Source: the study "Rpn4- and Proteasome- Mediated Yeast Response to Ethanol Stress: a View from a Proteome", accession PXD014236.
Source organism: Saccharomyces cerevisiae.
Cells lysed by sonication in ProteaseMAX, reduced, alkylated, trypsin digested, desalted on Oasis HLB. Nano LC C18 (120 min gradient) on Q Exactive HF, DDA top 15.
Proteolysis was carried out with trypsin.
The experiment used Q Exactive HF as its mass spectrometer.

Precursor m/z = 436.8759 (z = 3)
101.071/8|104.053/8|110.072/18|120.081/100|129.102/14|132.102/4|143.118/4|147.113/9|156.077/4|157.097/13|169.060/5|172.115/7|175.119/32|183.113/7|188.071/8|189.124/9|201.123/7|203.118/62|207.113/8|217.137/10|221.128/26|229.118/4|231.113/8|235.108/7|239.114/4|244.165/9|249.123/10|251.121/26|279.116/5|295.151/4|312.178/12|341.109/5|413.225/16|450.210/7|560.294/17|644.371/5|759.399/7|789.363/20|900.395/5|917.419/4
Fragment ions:
120.081,immonium F
175.119,y1
221.128,int. FT-CO
251.121,a2
789.363,y7
110.072,immonium H
560.294,y4
413.225,y3
312.178,y2
249.123,int. FT
104.053,immonium M
101.071,immonium Q
231.113,int. FT-H2O
450.210,y8-H2O²⁺
279.116,b2
900.395,y8-NH3
295.151,y2-NH3
917.419,y8
239.114,int. TH
Potential peptides:
- FMIQGGDFTHR (99%)
Formula: C58H85N17O16S; Monoisotopic mass: 1307.6081 Da; Share of listed intensity explained: 61%; Cleavages seen: 7 of 10; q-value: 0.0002; From protein: Peptidyl-prolyl cis-trans isomerase D (CPR5, P35176); Residues: 91-101; Species: Saccharomyces cerevisiae; Cleavage: one end was not made by the enzyme